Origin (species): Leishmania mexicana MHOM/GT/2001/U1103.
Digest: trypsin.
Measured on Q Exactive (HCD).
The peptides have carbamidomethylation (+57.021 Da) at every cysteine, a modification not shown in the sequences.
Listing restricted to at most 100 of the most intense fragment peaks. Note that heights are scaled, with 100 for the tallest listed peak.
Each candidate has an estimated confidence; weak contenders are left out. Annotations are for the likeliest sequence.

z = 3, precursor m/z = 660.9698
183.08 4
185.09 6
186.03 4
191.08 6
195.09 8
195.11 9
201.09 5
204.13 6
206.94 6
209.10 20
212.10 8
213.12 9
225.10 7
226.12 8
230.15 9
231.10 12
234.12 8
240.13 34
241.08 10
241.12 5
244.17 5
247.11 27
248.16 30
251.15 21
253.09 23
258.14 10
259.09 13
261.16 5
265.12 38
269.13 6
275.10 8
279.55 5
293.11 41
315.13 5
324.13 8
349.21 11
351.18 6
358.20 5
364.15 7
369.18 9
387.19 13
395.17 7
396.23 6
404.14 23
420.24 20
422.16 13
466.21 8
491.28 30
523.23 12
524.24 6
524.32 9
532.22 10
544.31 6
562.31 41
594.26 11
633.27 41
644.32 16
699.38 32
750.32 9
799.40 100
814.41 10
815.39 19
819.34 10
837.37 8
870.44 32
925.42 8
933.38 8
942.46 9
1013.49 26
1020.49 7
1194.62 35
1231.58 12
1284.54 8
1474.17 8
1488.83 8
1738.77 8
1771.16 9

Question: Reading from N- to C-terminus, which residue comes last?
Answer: That is lysine (K).

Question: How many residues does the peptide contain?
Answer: The peptide has 18 residues.

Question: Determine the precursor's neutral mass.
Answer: 1979.888 Da; that is (m/z − 1.00728) times 3.

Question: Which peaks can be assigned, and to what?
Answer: y2 +TK = 248.16, y3 +T = 349.21, y4 +A = 420.24, y5 +A = 491.28, y6 +A = 562.31, y7 +H = 699.38, y8 +D = 814.41, y9 +Q = 942.46, y10 +A = 1013.49, y12 +SM = 1231.58, b2 +KE = 258.14, b3 +E = 387.19, b6 +YEA = 750.32, b7 +S = 837.37, y6-H2O = 544.31, y9-NH3 = 925.42, b2-H2O = 240.13, b2-NH3 = 241.12, b3-H2O = 369.18, b3-H2O 2+ = 185.09, b7-H2O = 819.34, a2 = 230.15, internal-AQD = 315.13, internal-DHA = 324.13, internal-HAAA = 351.18, internal-YEA = 364.15, internal-DHAA = 395.17, internal-EEY-H2O = 404.14, internal-EEY = 422.16

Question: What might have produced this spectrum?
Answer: KEEYEASMAQDHAAATTK
Conf.: 0.99
Also possible: none close

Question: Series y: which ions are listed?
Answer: y2, y3, y4, y5, y6, y7, y8, y9, y10 and y12.

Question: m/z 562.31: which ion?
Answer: The peak at m/z 562.31 belongs to y6, i.e. the last 6 residues (AAATTK), charge 1+.

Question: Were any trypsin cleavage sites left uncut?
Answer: Uncut after K1; total 1.